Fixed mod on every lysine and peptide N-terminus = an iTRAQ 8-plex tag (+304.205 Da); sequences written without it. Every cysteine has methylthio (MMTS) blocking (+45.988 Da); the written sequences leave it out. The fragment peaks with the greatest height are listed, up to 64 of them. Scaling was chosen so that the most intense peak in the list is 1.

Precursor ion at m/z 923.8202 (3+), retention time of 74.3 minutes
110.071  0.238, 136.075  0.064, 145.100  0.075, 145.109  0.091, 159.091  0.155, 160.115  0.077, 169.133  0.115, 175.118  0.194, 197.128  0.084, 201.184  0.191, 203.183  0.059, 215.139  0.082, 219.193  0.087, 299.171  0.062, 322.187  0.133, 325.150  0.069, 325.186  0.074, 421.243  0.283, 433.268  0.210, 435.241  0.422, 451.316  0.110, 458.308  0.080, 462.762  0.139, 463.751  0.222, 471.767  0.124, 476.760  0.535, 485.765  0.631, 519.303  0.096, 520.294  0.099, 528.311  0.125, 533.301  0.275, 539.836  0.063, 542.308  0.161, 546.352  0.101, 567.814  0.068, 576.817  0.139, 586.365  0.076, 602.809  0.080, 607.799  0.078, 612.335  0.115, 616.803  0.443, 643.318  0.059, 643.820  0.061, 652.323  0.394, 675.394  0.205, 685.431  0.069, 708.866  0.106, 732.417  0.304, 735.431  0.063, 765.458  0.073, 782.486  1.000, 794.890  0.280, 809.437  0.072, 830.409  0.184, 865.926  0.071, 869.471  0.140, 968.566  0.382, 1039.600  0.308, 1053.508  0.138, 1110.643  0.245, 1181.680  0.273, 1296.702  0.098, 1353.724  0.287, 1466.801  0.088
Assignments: [(175.118, "y1 +R"), (458.308, "y4 +GLI"), (586.365, "y5 +Q"), (685.431, "y6 +V"), (782.486, "y7 +P"), (968.566, "y8 +W"), (1039.600, "y9 +A"), (1110.643, "y10 +A"), (1181.680, "y11 +A"), (1296.702, "y12 +D"), (1353.724, "y13 +G"), (1466.801, "y14 +L"), (433.268, "b1 +Q"), (546.352, "b2 +I"), (675.394, "b3 +E"), (732.417, "b4 +G"), (869.471, "b5 +H"), (435.241, "b5 2+"), (485.765, "b6 2+ +T"), (542.308, "b7 2+ +I"), (616.803, "b8 2+ +C"), (652.323, "b9 2+ +A"), (708.866, "b10 2+ +L"), (794.890, "b12 2+ +GD"), (830.409, "b13 2+ +A"), (865.926, "b14 2+ +A"), (765.458, "y7-NH3"), (476.760, "b6-H2O 2+"), (533.301, "b7-H2O 2+"), (607.799, "b8-H2O 2+"), (643.318, "b9-H2O 2+"), (169.133, "int. PV-CO"), (197.128, "int. PV"), (215.139, "int. TI"), (299.171, "int. QGL"), (325.186, "int. PVQ"), (110.071, "H immonium"), (159.091, "W immonium"), (643.820, "b9-H2O 2+ M+1")]
Assignment: QIEGHTICALGDAAAWPVQGLIR, 99%
Theoretical neutral mass: 2768.4409 Da | Precursor error: -0.8 ppm | Share of listed intensity explained: 76% | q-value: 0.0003 | Order taken from the database: G20-I22

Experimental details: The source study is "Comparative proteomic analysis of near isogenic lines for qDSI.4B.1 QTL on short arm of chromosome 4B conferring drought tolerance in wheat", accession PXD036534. The sample was obtained from Triticum aestivum. Sample conditions: strain: near-isogenic line pair qDSI.4B.1-8; material: flag leaf; time: 7 days after anthesis; fraction: 8. The protease used was trypsin. Instrument used: Q Exactive HF.